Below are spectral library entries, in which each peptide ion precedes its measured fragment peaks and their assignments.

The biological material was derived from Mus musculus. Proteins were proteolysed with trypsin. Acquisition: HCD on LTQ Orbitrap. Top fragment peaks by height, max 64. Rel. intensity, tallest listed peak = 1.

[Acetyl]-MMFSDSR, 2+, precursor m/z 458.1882
120.081:0.12 <Imm-F>
130.061:0.01
132.080:0.01
136.075:0.01
146.063:0.14 <a1>
158.093:0.06 <y1-17>
174.058:0.05 <b1>
175.119:0.13 <y1>
197.128:0.02
202.121:0.02
203.066:0.02 <internal SD>
206.100:0.07
207.115:0.01 <internal FS-28>
227.111:0.01
232.141:0.01
235.108:0.01 <internal FS>
244.141:0.03 <y2-18>
245.124:0.10 <y2-17>
251.121:0.18 <internal MF-28>
262.151:1.00 <y2>
262.178:0.01
270.109:0.01
272.172:0.01
279.116:0.03 <internal MF>
287.175:0.01
288.118:0.01
288.173:0.02
288.205:0.01
290.099:0.01 <internal SDS>
305.101:0.02 <b2>
332.124:0.02 <internal FSD-18>
342.137:0.01
343.209:0.02
350.134:0.01 <internal FSD>
355.162:0.01
360.152:0.03 <y3-17>
377.178:0.05 <y3>
429.177:0.01
430.260:0.01
446.199:0.02 <y4-18>
447.184:0.03 <y4-17>
464.210:0.29 <y4>
593.268:0.05 <y5-18>
594.252:0.03 <y5-17>
611.279:0.45 <y5>
621.255:0.01
724.303:0.01 <y6-18>
742.319:0.18 <y6>
801.470:0.01
Match confidence: 99%

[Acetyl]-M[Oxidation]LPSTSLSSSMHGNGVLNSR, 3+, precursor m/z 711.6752
110.070:0.08 <Imm-H>
130.085:0.13
132.099:0.50
136.075:0.10
157.096:0.16 <internal GV>
167.081:0.10 <internal PS-18>
175.119:0.34 <y1>
178.199:0.09
185.092:0.19 <internal PS>
190.053:0.85 <b1>
201.123:0.09 <internal SL>
211.142:0.08 <internal LP>
262.151:0.08 <y2>
268.129:0.21
272.172:0.73
287.142:0.08
355.159:0.14
373.172:0.10 <internal PSTS>
376.192:0.15 <y3>
413.277:0.09
415.287:0.09
468.246:0.13 <y9-18^2+>
477.248:0.20 <y9^2+>
489.274:0.18 <y4>
645.371:0.19 <y6>
646.358:0.12
649.319:0.17
651.898:0.16
664.317:0.09 <y13-18^2+>
673.321:0.12 <y13^2+>
681.312:0.12
694.436:0.10
702.955:0.15
703.446:0.10
729.855:0.08 <y14^2+>
749.379:0.09
759.422:0.30 <y7>
773.372:0.08 <y15^2+>
773.878:0.11 <y15^2+ M+1>
781.381:0.10
788.494:0.09
799.899:0.10
800.406:0.14
816.434:1.00 <y8>
823.398:0.08
823.904:0.11 <y16^2+>
843.426:0.09
843.907:0.09
867.410:0.17 <y17^2+>
875.917:0.12
891.451:0.09
915.941:0.12 <y18^2+>
916.441:0.17 <y18^2+ M+1>
953.493:0.56 <y9>
1036.524:0.08
1084.535:0.11 <y10>
1100.591:0.11
1171.564:0.13 <y11>
1210.602:0.09
1258.589:0.14 <y12>
1263.675:0.48
1274.606:0.08
1297.626:0.15
1345.625:0.28 <y13>
Match confidence: 99%

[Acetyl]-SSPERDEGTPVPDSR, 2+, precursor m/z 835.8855
115.086:0.02
130.060:0.02
148.097:0.08
158.092:0.06 <y1-17>
169.133:0.03 <internal PV-28>
175.119:0.14 <y1>
185.091:0.03 <internal SP>
197.128:0.02 <internal PV>
199.071:0.02 <b2-18>
199.108:0.02 <internal TP>
202.118:0.02
213.086:0.05 <internal PD>
227.100:0.03
232.140:0.02
244.142:0.03 <y2-18>
245.124:0.08 <y2-17>
262.151:1.00 <y2>
300.120:0.03 <internal PDS>
366.178:0.06
414.199:0.02
457.204:0.12 <y4-17>
474.231:0.10 <y4>
481.206:0.06
599.278:0.03 <b5>
610.248:0.02
615.301:0.02
617.290:0.04
642.318:0.03
670.353:0.09 <y6>
697.276:0.03 <b6-17>
714.310:0.07 <b6>
715.304:0.02
728.343:0.02
814.370:0.04
815.353:0.05 <a7>
826.892:0.03
827.378:0.05 <precursor-17^2+>
828.425:0.07 <y8>
843.347:0.07 <b7>
900.368:0.02 <b8>
939.441:0.02
957.437:0.07
958.471:0.04
967.444:0.02
973.420:0.04 <a9>
983.403:0.04 <b9-18>
1001.420:0.08 <b9>
1072.495:0.03 <y10>
1073.493:0.03 <y10 M+1>
1089.524:0.03
1125.512:0.02
1169.544:0.17 <a11>
1197.548:0.05 <b11>
1198.549:0.05 <b11 M+1>
1293.606:0.02
1337.634:0.05
1338.639:0.06
1365.594:0.03
1392.606:0.02 <b13-17>
1409.618:0.16 <b13>
1410.622:0.24 <b13 M+1>
1527.704:0.04
1528.685:0.03
1545.714:0.10
Match confidence: 99%

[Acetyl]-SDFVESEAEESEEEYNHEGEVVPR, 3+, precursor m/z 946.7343
120.081:1.00 <Imm-F>
171.076:0.03
173.092:0.03 <internal EA-28>
175.119:0.13 <y1>
189.086:0.04
199.071:0.08
201.087:0.13 <internal EA>
217.082:0.14 <a2>
219.149:0.06
227.066:0.25 <b2-18>
229.118:0.05 <internal VE>
235.107:0.14 <internal DF-28>
241.083:0.06 <internal EE-18>
245.077:0.08 <b2>
255.145:0.11 <y2-17>
259.092:0.08 <internal EE>
263.102:0.05 <internal DF>
270.108:0.02 <internal SEA-18>
272.172:0.34 <y2>
288.119:0.06 <internal SEA>
310.102:0.06
312.118:0.03 <internal EAE-18>
328.114:0.13 <internal ESE-18>
330.130:0.07 <internal EAE>
343.211:0.04
346.126:0.09 <internal ESE>
364.151:0.26 <a3>
371.240:0.11 <y3>
381.142:0.04
392.146:0.44 <b3>
399.151:0.08
417.160:0.05 <internal ESEA>
439.147:0.04
445.206:0.04
457.158:0.04
461.742:0.03 <y8^2+>
470.309:0.12 <y4>
475.169:0.04 <internal EESE>
491.215:0.15 <b4>
501.185:0.04
510.182:0.03
528.194:0.03
572.216:0.04
599.347:0.02 <y5>
651.314:0.02
656.375:0.32 <y6>
760.351:0.03
767.413:0.03 <y7-18>
785.417:0.18 <y7>
837.370:0.03 <y14^2+>
837.876:0.03 <y14^2+ M+1>
922.476:0.21 <y8>
1002.469:0.05
1019.495:0.04 <y9-17>
1036.518:0.19 <y9>
1182.553:0.03 <y10-17>
1199.580:0.16 <y10>
1311.590:0.02 <y11-17>
1328.622:0.11 <y11>
1440.651:0.03 <y12-17>
1457.665:0.09 <y12>
1586.695:0.05 <y13>
1673.738:0.08 <y14>
1802.775:0.02 <y15>
Match confidence: 99%

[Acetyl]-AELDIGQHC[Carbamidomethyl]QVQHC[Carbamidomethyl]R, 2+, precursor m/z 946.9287
110.071:0.22 <Imm-H>
112.075:0.05
114.054:0.16 <b1>
130.085:0.05
148.097:0.29
175.118:0.18 <y1>
178.196:0.05
197.127:0.07
221.102:0.05
225.122:0.08
243.097:0.48 <b2>
289.094:0.06 <internal C[Carbamidomethyl]Q>
298.095:0.09 <internal HC[Carbamidomethyl]>
312.155:0.05
318.121:0.06 <y2-17>
328.186:0.08 <a3>
335.149:0.22 <y2>
340.149:0.15 <internal ELD-18>
356.181:0.22 <b3>
358.160:0.18 <internal ELD>
401.193:0.04
408.141:0.05
426.155:0.08 <internal QHC[Carbamidomethyl]>
436.230:1.00 <internal IGQH>
455.180:0.13 <y3-17>
462.200:0.05
471.210:0.23 <b4>
472.205:0.23 <y3>
497.377:0.04
505.250:0.05
525.226:0.05 <b9-17^2+>
533.244:0.07
534.234:0.06
551.255:0.30
554.651:0.05
562.745:0.13 <y8^2+>
565.228:0.05
583.237:0.05 <y4-17>
600.268:0.21 <y4>
611.231:0.05
653.285:0.09
682.300:0.06 <y5-17>
699.336:0.22 <y5>
790.344:0.05
810.358:0.10 <y6-17>
827.399:0.19 <y6>
838.359:0.05
854.818:0.05
896.412:0.05
906.426:0.05 <b8>
928.505:0.07
970.389:0.09 <y7-17>
987.424:0.51 <y7>
1066.461:0.06 <b9>
1107.466:0.08 <y8-17>
1124.485:0.26 <y8>
1252.535:0.05 <y9>
1262.483:0.05
1292.535:0.11 <y10-17>
1293.557:0.08
1309.568:0.35 <y10>
1422.626:0.11 <y11>
1537.700:0.10
1722.943:0.04
Match confidence: 99%